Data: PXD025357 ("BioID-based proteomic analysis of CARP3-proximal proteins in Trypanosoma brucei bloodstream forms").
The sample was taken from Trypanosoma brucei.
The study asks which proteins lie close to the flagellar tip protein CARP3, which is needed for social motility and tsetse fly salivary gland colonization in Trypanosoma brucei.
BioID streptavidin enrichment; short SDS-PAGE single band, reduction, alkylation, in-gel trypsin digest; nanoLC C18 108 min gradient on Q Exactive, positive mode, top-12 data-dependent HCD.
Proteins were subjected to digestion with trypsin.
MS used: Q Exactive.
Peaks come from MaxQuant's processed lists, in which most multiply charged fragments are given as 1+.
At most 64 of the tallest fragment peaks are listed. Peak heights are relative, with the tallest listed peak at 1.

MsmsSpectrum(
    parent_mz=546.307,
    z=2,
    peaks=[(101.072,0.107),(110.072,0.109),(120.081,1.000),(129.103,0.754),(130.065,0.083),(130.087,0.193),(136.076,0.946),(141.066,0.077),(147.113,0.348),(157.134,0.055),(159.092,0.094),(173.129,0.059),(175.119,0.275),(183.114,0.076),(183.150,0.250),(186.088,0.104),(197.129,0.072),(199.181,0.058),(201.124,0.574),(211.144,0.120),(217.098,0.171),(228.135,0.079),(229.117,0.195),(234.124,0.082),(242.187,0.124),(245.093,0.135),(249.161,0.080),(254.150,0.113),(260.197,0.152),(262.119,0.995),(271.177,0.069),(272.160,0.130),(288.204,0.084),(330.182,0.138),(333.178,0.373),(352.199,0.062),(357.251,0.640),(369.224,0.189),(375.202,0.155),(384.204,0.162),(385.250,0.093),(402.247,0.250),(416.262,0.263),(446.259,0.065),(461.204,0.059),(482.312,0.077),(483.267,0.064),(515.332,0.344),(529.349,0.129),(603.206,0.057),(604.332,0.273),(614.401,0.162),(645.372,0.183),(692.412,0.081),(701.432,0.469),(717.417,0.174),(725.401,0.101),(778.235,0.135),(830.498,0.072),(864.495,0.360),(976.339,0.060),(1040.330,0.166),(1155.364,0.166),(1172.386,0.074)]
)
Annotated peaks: y3 +KGE at 333.178, y4 +I at 446.259, y6 +SA at 604.332, y7 +L at 717.417, y8 +I at 830.498, b2 +FN at 262.119, b3 +I at 375.202, b2-NH3 at 245.093, a2 at 234.124, LSA-H2O internal at 254.150, LSA internal at 272.160, imm. F at 120.081
Matches:
- FNILSAIKGE	99%
PTMs: none
Chemical formula: C50H82N12O15
Share of listed intensity explained: 27%
Bonds covered: 5 of 9
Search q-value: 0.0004
Neutral mass: 1090.599 Da